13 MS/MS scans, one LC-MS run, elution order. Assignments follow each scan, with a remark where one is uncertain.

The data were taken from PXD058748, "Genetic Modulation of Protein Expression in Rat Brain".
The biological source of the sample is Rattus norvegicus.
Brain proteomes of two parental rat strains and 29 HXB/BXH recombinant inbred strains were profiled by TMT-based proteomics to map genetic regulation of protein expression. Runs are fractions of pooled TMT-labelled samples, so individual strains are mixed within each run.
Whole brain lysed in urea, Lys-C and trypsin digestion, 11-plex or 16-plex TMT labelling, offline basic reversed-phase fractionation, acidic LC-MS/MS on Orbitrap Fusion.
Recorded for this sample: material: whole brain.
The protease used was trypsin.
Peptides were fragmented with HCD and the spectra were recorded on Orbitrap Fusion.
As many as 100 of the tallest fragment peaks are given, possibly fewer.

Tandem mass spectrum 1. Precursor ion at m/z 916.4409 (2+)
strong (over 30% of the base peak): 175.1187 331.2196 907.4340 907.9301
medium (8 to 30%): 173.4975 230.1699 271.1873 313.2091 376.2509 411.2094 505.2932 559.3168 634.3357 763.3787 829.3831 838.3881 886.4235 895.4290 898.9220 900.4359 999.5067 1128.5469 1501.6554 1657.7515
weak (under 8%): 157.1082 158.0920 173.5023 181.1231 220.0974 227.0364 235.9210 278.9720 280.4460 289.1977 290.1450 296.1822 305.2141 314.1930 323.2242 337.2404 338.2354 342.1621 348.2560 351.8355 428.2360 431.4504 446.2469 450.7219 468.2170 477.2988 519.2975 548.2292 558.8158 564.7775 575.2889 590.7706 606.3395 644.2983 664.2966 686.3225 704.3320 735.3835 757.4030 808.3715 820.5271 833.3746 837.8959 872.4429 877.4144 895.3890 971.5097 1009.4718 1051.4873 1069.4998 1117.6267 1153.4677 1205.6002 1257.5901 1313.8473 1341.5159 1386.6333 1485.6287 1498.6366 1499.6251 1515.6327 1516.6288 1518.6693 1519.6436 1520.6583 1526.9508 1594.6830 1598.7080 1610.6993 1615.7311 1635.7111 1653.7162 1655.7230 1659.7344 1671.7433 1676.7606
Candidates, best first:
1. [TMTpro]-AEEEHVEEEDRR (confidence 0.99)
Peak annotations: 175.1187: y1 | 331.2196: y2 | 446.2469: y3 | 575.2889: y4 | 704.3320: y5 | 833.3746: y6 | 1069.4998: y8 | 664.2966: y10 2+ | 376.2509: b1 | 505.2932: b2 | 634.3357: b3 | 763.3787: b4 | 900.4359: b5 | 999.5067: b6 | 1128.5469: b7 | 564.7775: b7 2+ | 1257.5901: b8 | 1386.6333: b9 | 1501.6554: b10 | 1657.7515: b11 | 829.3831: b11 2+ | 157.1082: y1-H2O | 158.0920: y1-NH3 | 313.2091: y2-H2O | 314.1930: y2-NH3 | 428.2360: y3-H2O | 686.3225: y5-H2O | 1051.4873: y8-H2O | 590.7706: y9-H2O 2+ | 348.2560: a1 | 477.2988: a2 | 606.3395: a3 | 735.3835: a4 | 872.4429: a5 | 971.5097: a6 | 907.4340: parent-H2O 2+ | 907.9301: parent-NH3 2+ | 305.2141: cleaved tag

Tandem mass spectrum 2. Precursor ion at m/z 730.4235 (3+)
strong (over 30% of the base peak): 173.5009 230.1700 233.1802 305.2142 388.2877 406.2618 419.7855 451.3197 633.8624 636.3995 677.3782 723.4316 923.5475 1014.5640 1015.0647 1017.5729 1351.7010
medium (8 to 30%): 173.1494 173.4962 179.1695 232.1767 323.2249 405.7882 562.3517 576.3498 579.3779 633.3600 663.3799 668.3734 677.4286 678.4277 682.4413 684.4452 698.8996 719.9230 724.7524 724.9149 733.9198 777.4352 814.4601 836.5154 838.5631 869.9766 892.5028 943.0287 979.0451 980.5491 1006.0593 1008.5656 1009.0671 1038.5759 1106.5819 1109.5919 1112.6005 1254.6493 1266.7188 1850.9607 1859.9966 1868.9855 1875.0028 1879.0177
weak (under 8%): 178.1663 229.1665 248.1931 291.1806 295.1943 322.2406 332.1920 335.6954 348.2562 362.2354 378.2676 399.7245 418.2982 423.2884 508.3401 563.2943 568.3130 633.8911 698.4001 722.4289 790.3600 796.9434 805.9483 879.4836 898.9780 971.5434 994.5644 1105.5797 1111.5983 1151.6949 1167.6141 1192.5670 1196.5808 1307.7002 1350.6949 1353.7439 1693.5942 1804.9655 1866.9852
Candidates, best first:
1. [TMTpro]-TK[TMTpro]PSEDSLSGQK[TMTpro] (confidence 0.99)
Peak annotations: 451.3197: y1 | 579.3779: y2 | 636.3995: y3 | 723.4316: y4 | 836.5154: y5 | 923.5475: y6 | 1038.5759: y7 | 1167.6141: y8 | 1254.6493: y9 | 1351.7010: y10 | 892.5028: y11 2+ | 406.2618: b1 | 838.5631: b2 | 419.7855: b2 2+ | 1151.6949: b5 | 576.3498: b5 2+ | 1266.7188: b6 | 633.8624: b6 2+ | 1353.7439: b7 | 677.3782: b7 2+ | 733.9198: b8 2+ | 777.4352: b9 2+ | 805.9483: b10 2+ | 869.9766: b11 2+ | 562.3517: y2-NH3 | 668.3734: b7-H2O 2+ | 724.9149: b8-H2O 2+ | 796.9434: b10-H2O 2+ | 378.2676: a1 | 724.7524: parent-NH3 3+ | 305.2142: cleaved tag

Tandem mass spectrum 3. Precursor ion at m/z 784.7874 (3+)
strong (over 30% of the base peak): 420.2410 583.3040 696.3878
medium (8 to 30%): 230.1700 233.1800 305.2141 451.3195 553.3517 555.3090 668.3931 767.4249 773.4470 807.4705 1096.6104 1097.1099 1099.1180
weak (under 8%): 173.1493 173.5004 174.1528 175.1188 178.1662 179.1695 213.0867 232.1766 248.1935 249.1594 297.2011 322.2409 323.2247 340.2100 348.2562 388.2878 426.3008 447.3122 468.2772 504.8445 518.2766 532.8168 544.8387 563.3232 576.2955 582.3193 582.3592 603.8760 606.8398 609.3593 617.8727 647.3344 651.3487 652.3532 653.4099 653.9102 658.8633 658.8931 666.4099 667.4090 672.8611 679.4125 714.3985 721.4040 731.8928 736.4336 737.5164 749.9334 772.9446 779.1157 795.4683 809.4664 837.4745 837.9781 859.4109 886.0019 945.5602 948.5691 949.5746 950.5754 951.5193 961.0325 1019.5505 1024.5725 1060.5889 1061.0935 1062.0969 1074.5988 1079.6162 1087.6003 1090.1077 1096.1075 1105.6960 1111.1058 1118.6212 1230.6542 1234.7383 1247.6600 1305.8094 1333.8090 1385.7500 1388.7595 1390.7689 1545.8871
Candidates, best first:
1. [TMTpro]-K[TMTpro]RPDEVPDAGPMK[TMTpro] (confidence 0.99)
Peak annotations: 451.3195: y1 | 582.3592: y2 | 679.4125: y3 | 340.2100: y3 2+ | 736.4336: y4 | 807.4705: y5 | 1019.5505: y7 | 1118.6212: y8 | 1247.6600: y9 | 737.5164: b1 | 447.3122: b2 2+ | 1105.6960: b4 | 553.3517: b4 2+ | 1234.7383: b5 | 617.8727: b5 2+ | 1333.8090: b6 | 667.4090: b6 2+ | 1545.8871: b8 | 773.4470: b8 2+ | 837.4745: b10 2+ | 886.0019: b11 2+ | 951.5193: b12 2+ | 544.8387: b4-NH3 2+ | 609.3593: b5-NH3 2+ | 658.8931: b6-NH3 2+ | 1305.8094: a6 | 779.1157: parent-NH3 3+ | 305.2141: cleaved tag | 837.9781: b10 2+ iso1

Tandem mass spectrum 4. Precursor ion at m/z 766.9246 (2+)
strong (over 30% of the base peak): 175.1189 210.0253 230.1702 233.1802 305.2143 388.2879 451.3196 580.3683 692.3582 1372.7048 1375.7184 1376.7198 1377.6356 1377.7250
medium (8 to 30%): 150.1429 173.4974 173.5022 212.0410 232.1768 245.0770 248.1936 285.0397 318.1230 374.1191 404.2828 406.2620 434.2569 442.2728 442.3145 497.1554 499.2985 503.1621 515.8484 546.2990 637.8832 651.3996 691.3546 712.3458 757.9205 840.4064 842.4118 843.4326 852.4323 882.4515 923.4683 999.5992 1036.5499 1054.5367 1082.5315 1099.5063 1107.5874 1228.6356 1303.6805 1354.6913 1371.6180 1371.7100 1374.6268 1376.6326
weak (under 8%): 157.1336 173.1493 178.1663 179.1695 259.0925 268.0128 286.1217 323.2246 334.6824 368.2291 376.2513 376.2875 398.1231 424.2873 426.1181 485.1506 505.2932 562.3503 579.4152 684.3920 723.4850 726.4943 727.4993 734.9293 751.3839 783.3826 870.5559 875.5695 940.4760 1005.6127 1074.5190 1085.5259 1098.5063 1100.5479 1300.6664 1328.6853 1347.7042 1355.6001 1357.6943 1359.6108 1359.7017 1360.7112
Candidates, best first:
1. [TMTpro]-EYDAVAEK[TMTpro] (confidence 0.75)
Peak annotations: 451.3196: y1 | 651.3996: y3 | 434.2569: b1 | 712.3458: b3 | 783.3826: b4 | 882.4515: b5 | 1082.5315: b7 | 562.3503: y2-H2O | 406.2620: a1 | 1054.5367: a7 | 757.9205: parent-H2O 2+ | 305.2143: cleaved tag

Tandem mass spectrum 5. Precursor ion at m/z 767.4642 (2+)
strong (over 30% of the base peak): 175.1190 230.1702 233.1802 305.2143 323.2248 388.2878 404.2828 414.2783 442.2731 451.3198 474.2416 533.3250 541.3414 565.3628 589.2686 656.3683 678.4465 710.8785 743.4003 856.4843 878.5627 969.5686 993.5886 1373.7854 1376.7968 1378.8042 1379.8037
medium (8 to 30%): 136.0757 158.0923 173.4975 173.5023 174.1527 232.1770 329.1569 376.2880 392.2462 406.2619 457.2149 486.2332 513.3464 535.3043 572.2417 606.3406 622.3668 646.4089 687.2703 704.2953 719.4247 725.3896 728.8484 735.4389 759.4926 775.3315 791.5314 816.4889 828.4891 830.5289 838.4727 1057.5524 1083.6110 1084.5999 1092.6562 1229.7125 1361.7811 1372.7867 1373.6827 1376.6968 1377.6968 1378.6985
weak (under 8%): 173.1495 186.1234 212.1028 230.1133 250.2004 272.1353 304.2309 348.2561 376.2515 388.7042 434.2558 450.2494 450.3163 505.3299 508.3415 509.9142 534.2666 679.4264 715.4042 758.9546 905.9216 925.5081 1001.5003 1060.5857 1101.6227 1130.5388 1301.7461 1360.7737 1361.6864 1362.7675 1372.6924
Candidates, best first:
1. [TMTpro]-HVDSIINK[TMTpro] (confidence 0.99)
Peak annotations: 451.3198: y1 | 565.3628: y2 | 678.4465: y3 | 791.5314: y4 | 878.5627: y5 | 993.5886: y6 | 1092.6562: y7 | 442.2731: b1 | 541.3414: b2 | 656.3683: b3 | 743.4003: b4 | 856.4843: b5 | 969.5686: b6 | 1083.6110: b7 | 725.3896: b4-H2O | 838.4727: b5-H2O | 414.2783: a1 | 513.3464: a2 | 715.4042: a4 | 828.4891: a5 | 758.9546: parent-NH3 2+ | 305.2143: cleaved tag

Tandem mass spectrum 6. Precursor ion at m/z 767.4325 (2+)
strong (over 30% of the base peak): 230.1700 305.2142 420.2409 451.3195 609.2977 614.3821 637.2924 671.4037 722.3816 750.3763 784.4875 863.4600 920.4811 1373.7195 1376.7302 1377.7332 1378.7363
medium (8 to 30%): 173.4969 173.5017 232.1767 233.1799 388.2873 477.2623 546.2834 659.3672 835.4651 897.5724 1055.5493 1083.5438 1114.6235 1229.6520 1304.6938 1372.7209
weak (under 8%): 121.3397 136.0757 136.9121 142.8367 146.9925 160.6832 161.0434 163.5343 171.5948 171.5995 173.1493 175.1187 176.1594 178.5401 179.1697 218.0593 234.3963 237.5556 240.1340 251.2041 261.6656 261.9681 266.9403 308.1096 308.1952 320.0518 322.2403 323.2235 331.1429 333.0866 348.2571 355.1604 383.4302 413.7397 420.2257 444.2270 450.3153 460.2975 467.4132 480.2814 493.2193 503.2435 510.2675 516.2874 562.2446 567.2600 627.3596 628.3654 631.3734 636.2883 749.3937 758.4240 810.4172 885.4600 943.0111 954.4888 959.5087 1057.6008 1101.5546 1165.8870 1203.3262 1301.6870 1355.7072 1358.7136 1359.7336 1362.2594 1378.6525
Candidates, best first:
1. [TMTpro]-DGC[Carbamidomethyl]ILGYK[TMTpro] (confidence 0.99)
Peak annotations: 451.3195: y1 | 614.3821: y2 | 671.4037: y3 | 784.4875: y4 | 897.5724: y5 | 1057.6008: y6 | 1114.6235: y7 | 420.2409: b1 | 477.2623: b2 | 637.2924: b3 | 750.3763: b4 | 863.4600: b5 | 920.4811: b6 | 1083.5438: b7 | 609.2977: a3 | 722.3816: a4 | 835.4651: a5 | 1055.5493: a7 | 758.4240: parent-H2O 2+ | 218.0593: internal GC[Carbamidomethyl] | 331.1429: internal GC[Carbamidomethyl]I | 444.2270: internal GC[Carbamidomethyl]IL | 136.0757: Imm-Y | 305.2142: cleaved tag

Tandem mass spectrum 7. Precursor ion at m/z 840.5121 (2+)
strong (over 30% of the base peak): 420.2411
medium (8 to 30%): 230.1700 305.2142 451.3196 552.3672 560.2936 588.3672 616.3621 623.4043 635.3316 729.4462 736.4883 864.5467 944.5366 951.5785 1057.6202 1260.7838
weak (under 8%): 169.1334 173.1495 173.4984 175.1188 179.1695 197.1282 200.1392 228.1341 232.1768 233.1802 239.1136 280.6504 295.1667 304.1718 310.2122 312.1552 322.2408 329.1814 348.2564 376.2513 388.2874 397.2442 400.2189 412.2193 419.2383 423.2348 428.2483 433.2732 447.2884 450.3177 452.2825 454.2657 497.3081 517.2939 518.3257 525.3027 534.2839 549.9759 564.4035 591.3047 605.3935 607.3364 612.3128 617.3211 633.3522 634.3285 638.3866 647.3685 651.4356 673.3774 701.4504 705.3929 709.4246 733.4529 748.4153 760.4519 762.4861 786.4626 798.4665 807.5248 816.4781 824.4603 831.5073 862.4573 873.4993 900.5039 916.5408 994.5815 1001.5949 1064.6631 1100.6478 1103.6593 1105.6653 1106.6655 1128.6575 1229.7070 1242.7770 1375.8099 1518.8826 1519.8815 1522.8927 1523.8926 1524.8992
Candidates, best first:
1. [TMTpro]-DPVLSGAIATK[TMTpro] (confidence 0.99)
Peak annotations: 451.3196: y1 | 552.3672: y2 | 623.4043: y3 | 736.4883: y4 | 807.5248: y5 | 864.5467: y6 | 951.5785: y7 | 1064.6631: y8 | 1260.7838: y10 | 420.2411: b1 | 517.2939: b2 | 616.3621: b3 | 729.4462: b4 | 816.4781: b5 | 873.4993: b6 | 944.5366: b7 | 1057.6202: b8 | 1128.6575: b9 | 1229.7070: b10 | 605.3935: y3-H2O | 1242.7770: y10-H2O | 798.4665: b5-H2O | 588.3672: a3 | 701.4504: a4 | 916.5408: a7 | 831.5073: parent-H2O 2+ | 169.1334: internal PV-CO | 197.1282: internal PV | 310.2122: internal PVL | 329.1814: internal LSGA | 397.2442: internal PVLS | 454.2657: internal PVLSG | 525.3027: internal PVLSGA | 305.2142: cleaved tag

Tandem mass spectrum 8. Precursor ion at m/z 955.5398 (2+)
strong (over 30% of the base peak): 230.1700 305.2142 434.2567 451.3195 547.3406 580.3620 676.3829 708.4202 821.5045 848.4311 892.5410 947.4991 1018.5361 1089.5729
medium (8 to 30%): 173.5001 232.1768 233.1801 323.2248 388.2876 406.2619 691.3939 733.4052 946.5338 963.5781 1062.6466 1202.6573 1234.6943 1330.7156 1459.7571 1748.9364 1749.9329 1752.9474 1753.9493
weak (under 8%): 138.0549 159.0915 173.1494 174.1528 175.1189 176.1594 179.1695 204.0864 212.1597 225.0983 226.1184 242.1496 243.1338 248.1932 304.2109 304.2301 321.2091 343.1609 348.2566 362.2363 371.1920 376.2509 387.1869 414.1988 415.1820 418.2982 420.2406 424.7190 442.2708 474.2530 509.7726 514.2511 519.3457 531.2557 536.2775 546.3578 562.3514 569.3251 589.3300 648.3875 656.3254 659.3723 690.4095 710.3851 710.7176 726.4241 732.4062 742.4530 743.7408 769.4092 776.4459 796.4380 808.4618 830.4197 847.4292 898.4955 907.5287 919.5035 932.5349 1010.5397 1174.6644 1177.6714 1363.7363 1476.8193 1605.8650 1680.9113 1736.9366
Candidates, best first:
1. [TMTpro]-ELEGDVAALQEK[TMTpro] (confidence 0.99)
Peak annotations: 451.3195: y1 | 580.3620: y2 | 708.4202: y3 | 821.5045: y4 | 892.5410: y5 | 963.5781: y6 | 1062.6466: y7 | 1177.6714: y8 | 1234.6943: y9 | 1363.7363: y10 | 1476.8193: y11 | 434.2567: b1 | 547.3406: b2 | 676.3829: b3 | 733.4052: b4 | 848.4311: b5 | 947.4991: b6 | 1018.5361: b7 | 1089.5729: b8 | 1202.6573: b9 | 1330.7156: b10 | 1459.7571: b11 | 562.3514: y2-H2O | 690.4095: y3-H2O | 691.3939: y3-NH3 | 830.4197: b5-H2O | 406.2619: a1 | 519.3457: a2 | 648.3875: a3 | 919.5035: a6 | 1174.6644: a9 | 946.5338: parent-H2O 2+ | 242.1496: internal LQ | 243.1338: internal LE | 343.1609: internal GDVA | 371.1920: internal LQE | 415.1820: internal LEGD | 305.2142: cleaved tag

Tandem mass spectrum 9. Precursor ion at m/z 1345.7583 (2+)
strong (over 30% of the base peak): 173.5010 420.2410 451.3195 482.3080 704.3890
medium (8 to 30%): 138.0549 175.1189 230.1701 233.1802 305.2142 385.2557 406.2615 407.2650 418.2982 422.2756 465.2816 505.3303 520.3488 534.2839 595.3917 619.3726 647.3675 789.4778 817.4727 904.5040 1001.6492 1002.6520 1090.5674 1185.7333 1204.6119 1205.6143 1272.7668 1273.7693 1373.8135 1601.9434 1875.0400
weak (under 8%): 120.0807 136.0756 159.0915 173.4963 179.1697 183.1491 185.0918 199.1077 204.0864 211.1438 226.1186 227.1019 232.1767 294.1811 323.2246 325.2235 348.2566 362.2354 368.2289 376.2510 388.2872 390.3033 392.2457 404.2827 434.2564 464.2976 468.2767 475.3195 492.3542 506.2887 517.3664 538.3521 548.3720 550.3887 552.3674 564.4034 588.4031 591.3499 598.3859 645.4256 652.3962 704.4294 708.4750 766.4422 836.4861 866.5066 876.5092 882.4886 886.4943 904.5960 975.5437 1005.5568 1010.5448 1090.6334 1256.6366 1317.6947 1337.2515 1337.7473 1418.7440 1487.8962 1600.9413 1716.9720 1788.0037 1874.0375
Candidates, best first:
1. [TMTpro]-DNLGISADNLTSPSPPVLIPPLR (confidence 0.99)
Peak annotations: 175.1189: y1 | 385.2557: y3 | 482.3080: y4 | 595.3917: y5 | 708.4750: y6 | 904.5960: y8 | 1001.6492: y9 | 1185.7333: y11 | 1272.7668: y12 | 1373.8135: y13 | 1600.9413: y15 | 1874.0375: y18 | 420.2410: b1 | 534.2839: b2 | 647.3675: b3 | 704.3890: b4 | 817.4727: b5 | 904.5040: b6 | 975.5437: b7 | 1090.5674: b8 | 1204.6119: b9 | 1317.6947: b10 | 1418.7440: b11 | 368.2289: y3-NH3 | 464.2976: y4-H2O | 465.2816: y4-NH3 | 886.4943: b6-H2O | 392.2457: a1 | 506.2887: a2 | 619.3726: a3 | 789.4778: a5 | 876.5092: a6 | 1337.2515: parent-NH3 2+ | 183.1491: internal IP-CO | 185.0918: internal SP | 211.1438: internal IP | 294.1811: internal PPV | 407.2650: internal PPVL | 520.3488: internal PPVLI | 591.3499: internal PSPPVL | 305.2142: cleaved tag | 1002.6520: y9 iso1 | 1205.6143: b9 iso1 | 1273.7693: y12 iso1 | 1337.7473: parent-NH3 2+ iso1 | 1601.9434: y15 iso1

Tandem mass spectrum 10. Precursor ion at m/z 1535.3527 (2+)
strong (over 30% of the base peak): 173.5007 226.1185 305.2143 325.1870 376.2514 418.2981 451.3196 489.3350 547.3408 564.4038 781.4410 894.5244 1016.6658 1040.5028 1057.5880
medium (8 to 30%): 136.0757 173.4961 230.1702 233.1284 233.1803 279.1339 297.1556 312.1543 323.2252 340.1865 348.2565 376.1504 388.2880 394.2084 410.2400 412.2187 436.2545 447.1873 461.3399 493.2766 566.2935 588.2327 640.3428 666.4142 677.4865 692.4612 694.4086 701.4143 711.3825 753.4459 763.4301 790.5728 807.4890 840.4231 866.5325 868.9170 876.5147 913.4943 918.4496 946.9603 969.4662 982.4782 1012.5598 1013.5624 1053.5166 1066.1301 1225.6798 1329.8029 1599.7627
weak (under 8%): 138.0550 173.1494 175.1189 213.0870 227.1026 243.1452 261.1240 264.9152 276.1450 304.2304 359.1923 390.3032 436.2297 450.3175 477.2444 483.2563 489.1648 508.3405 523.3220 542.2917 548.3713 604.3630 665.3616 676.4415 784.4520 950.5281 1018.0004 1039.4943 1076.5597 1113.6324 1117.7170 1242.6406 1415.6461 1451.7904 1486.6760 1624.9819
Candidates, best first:
1. [TMTpro]-ALPDM[Oxidation]EVVGLNFSSATTPELLLK[TMTpro] (confidence 0.99)
Peak annotations: 451.3196: y1 | 564.4038: y2 | 677.4865: y3 | 790.5728: y4 | 1016.6658: y6 | 1117.7170: y7 | 376.2514: b1 | 489.3350: b2 | 701.4143: b4 | 1076.5597: b7 | 784.4520: b5-CH4SO | 913.4943: b6-CH4SO | 1012.5598: b7-CH4SO | 348.2565: a1 | 461.3399: a2 | 340.1865: internal PEL | 376.1504: internal M[Oxidation]EV | 489.1648: internal PDM[Oxidation]E | 588.2327: internal PDM[Oxidation]EV | 305.2143: cleaved tag

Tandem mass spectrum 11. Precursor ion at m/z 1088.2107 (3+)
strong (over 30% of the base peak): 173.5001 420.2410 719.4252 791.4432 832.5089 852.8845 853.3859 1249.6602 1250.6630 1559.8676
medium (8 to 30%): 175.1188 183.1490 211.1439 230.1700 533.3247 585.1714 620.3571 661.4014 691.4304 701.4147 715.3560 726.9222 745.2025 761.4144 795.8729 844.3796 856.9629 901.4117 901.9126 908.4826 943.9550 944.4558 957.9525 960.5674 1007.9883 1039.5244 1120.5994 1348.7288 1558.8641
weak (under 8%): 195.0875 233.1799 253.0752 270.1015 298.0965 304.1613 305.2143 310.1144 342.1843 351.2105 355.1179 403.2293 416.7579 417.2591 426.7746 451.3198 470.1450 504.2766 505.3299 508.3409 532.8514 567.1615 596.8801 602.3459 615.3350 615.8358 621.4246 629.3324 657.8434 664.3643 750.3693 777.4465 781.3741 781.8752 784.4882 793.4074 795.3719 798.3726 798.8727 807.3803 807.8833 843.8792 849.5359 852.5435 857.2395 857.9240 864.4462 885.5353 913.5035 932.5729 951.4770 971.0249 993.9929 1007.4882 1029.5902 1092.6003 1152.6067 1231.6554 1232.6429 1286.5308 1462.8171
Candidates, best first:
1. [TMTpro]-DISVLQC[Carbamidomethyl]HGDC[Carbamidomethyl]DPLVPLMFGSLTVER (confidence 0.99)
Peak annotations: 175.1188: y1 | 304.1613: y2 | 403.2293: y3 | 504.2766: y4 | 761.4144: y7 | 908.4826: y8 | 1039.5244: y9 | 1152.6067: y10 | 1249.6602: y11 | 1348.7288: y12 | 1558.8641: y14 | 420.2410: b1 | 533.3247: b2 | 620.3571: b3 | 719.4252: b4 | 832.5089: b5 | 960.5674: b6 | 1120.5994: b7 | 629.3324: b8 2+ | 657.8434: b9 2+ | 715.3560: b10 2+ | 795.3719: b11 2+ | 852.8845: b12 2+ | 901.4117: b13 2+ | 957.9525: b14 2+ | 1007.4882: b15 2+ | 1231.6554: y11-H2O | 1232.6429: y11-NH3 | 602.3459: b3-H2O | 701.4147: b4-H2O | 843.8792: b12-H2O 2+ | 844.3796: b12-NH3 2+ | 505.3299: a2 | 691.4304: a4 | 932.5729: a6 | 1092.6003: a7 | 183.1490: internal PL-CO | 195.0875: internal HG | 211.1439: internal PL | 270.1015: internal C[Carbamidomethyl]H-CO | 298.0965: internal C[Carbamidomethyl]H | 310.1144: internal HGD | 342.1843: internal PLM | 355.1179: internal C[Carbamidomethyl]HG | 470.1450: internal C[Carbamidomethyl]HGD | 305.2143: cleaved tag | 795.8729: b11 2+ iso1 | 853.3859: b12 2+ iso1 | 901.9126: b13 2+ iso1 | 1007.9883: b15 2+ iso1 | 1250.6630: y11 iso1 | 1559.8676: y14 iso1
Looks chimeric with: [TMTpro]-DMLEASILDTYLGK[TMTpro] [z=2] - 451.3198: y1 | 508.3409: y2 | 621.4246: y3 | 664.3643: b3 | 784.4882: y4 | 793.4074: b4 | 864.4462: b5 | 885.5353: y5 | 951.4770: b6

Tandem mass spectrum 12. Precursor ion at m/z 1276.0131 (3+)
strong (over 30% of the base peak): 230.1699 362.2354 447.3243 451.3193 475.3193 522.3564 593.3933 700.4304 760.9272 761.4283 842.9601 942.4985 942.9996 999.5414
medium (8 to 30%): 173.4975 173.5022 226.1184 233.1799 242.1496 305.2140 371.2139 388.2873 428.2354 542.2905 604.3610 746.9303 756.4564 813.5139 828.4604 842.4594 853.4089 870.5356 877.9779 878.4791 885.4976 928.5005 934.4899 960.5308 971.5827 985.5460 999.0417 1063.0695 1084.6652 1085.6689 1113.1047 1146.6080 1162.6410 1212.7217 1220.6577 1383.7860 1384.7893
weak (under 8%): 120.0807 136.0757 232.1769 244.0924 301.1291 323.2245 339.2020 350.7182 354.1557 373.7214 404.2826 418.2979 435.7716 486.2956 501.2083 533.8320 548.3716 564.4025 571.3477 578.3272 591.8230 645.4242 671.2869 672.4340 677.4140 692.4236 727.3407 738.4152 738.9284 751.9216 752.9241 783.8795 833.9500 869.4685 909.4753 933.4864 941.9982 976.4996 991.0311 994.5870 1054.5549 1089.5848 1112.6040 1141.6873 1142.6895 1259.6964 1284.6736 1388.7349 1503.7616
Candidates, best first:
1. [TMTpro]-GLPQLGTLGAGNHYAEIQVVDEIFNEYAAK[TMTpro] (confidence 0.99)
Peak annotations: 451.3193: y1 | 522.3564: y2 | 593.3933: y3 | 756.4564: y4 | 885.4976: y5 | 999.5414: y6 | 1146.6080: y7 | 1259.6964: y8 | 1388.7349: y9 | 1503.7616: y10 | 362.2354: b1 | 475.3193: b2 | 700.4304: b4 | 813.5139: b5 | 870.5356: b6 | 971.5827: b7 | 1084.6652: b8 | 1141.6873: b9 | 1212.7217: b10 | 1383.7860: b12 | 760.9272: b13 2+ | 842.4594: b14 2+ | 877.9779: b15 2+ | 942.4985: b16 2+ | 999.0417: b17 2+ | 1063.0695: b18 2+ | 1112.6040: b19 2+ | 751.9216: b13-H2O 2+ | 833.9500: b14-NH3 2+ | 869.4685: b15-NH3 2+ | 933.4864: b16-H2O 2+ | 1054.5549: b18-NH3 2+ | 447.3243: a2 | 672.4340: a4 | 226.1184: internal PQ | 242.1496: internal QL | 244.0924: internal NE | 301.1291: internal HY | 339.2020: internal LPQ | 501.2083: internal HYAE | 120.0807: Imm-F | 136.0757: Imm-Y | 305.2140: cleaved tag | 761.4283: b13 2+ iso1 | 878.4791: b15 2+ iso1 | 942.9996: b16 2+ iso1 | 1085.6689: b8 iso1 | 1113.1047: b19 2+ iso1 | 1142.6895: b9 iso1 | 1384.7893: b12 iso1

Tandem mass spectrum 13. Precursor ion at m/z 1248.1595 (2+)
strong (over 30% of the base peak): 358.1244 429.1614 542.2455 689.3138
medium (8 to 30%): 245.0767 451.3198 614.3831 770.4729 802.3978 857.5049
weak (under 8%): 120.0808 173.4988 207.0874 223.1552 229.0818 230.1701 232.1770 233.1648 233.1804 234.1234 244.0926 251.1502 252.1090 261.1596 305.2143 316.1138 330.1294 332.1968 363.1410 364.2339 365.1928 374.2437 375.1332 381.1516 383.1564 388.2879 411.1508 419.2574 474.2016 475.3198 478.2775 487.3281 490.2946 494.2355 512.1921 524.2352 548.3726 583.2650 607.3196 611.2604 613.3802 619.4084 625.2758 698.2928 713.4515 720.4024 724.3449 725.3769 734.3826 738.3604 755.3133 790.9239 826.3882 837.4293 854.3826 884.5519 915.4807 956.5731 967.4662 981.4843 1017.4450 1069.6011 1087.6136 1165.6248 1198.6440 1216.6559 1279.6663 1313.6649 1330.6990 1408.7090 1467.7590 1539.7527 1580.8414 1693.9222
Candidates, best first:
1. [Acetyl]-ADEALFLLLHNEMVSGVYK[TMTpro] (confidence 0.99)
Peak annotations: 451.3198: y1 | 614.3831: y2 | 713.4515: y3 | 770.4729: y4 | 857.5049: y5 | 956.5731: y6 | 1087.6136: y7 | 1216.6559: y8 | 1330.6990: y9 | 1467.7590: y10 | 734.3826: y10 2+ | 1580.8414: y11 | 790.9239: y11 2+ | 1693.9222: y12 | 1069.6011: y16 2+ | 229.0818: b2 | 358.1244: b3 | 429.1614: b4 | 542.2455: b5 | 689.3138: b6 | 802.3978: b7 | 915.4807: b8 | 1165.6248: b10 | 1279.6663: b11 | 1408.7090: b12 | 1539.7527: b13 | 1198.6440: y8-H2O | 1313.6649: y9-NH3 | 725.3769: y10-H2O 2+ | 411.1508: b4-H2O | 524.2352: b5-H2O | 330.1294: a3 | 223.1552: internal LH-CO | 233.1648: internal LF-CO | 244.0926: internal NE | 245.0767: internal DE | 251.1502: internal LH | 252.1090: internal HN | 261.1596: internal LF | 316.1138: internal DEA | 332.1968: internal ALF | 363.1410: internal HNE-H2O | 364.2339: internal LLH | 365.1928: internal LHN | 374.2437: internal LFL | 375.1332: internal NEM | 381.1516: internal HNE | 474.2016: internal NEMV | 478.2775: internal LLHN | 487.3281: internal LFLL | 494.2355: internal LHNE | 512.1921: internal HNEM | 120.0808: Imm-F | 305.2143: cleaved tag